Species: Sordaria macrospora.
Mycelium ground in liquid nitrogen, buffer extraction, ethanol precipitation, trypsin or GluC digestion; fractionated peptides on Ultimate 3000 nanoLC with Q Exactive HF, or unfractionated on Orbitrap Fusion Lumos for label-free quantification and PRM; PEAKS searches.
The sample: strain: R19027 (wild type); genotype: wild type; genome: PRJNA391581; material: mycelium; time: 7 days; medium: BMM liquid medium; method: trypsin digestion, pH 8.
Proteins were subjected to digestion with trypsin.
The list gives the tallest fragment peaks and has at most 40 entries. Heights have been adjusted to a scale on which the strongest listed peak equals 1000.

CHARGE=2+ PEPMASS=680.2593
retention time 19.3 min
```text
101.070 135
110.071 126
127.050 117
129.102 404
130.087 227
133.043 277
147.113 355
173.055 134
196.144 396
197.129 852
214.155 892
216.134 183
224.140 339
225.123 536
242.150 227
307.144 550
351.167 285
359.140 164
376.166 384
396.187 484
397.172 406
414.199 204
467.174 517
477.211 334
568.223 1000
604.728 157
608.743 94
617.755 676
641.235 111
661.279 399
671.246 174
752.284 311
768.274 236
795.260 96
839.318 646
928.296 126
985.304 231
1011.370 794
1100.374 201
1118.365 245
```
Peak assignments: {"101.070": "a(1)", "129.102": "y(1)-H2O", "130.087": "y(1)-NH3", "133.043": "immonium C(cam)", "147.113": "y(1)", "173.055": "internal GD", "214.155": "a(2)", "224.140": "b(2)-H2O", "225.123": "b(2)-NH3", "242.150": "b(2)", "307.144": "y(2)", "396.187": "b(4)-H2O", "397.172": "b(4)-NH3", "414.199": "b(4)", "467.174": "y(3)", "568.223": "y(4)", "768.274": "y(5)-H2O", "1118.365": "y(8)"}
Peptide call: QLGDC[+57.0215]W[+31.9898]TC[+57.0215]C[+57.0215]K
Probability: 0.90
PTMs: carbamidomethylation on C5, dioxidation on W6, carbamidomethylation on C8 and carbamidomethylation on C9
Molecular formula: C53H82N16O20S3
Monoisotopic mass: 1358.5053 Da
Precursor mass error: -1.0 ppm
Cleavages seen: 6 of 9
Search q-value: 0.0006
Measured neutral mass: 1358.504 Da
Residues whose order the peaks leave open: Q1-L2, G3-D4, C5-W6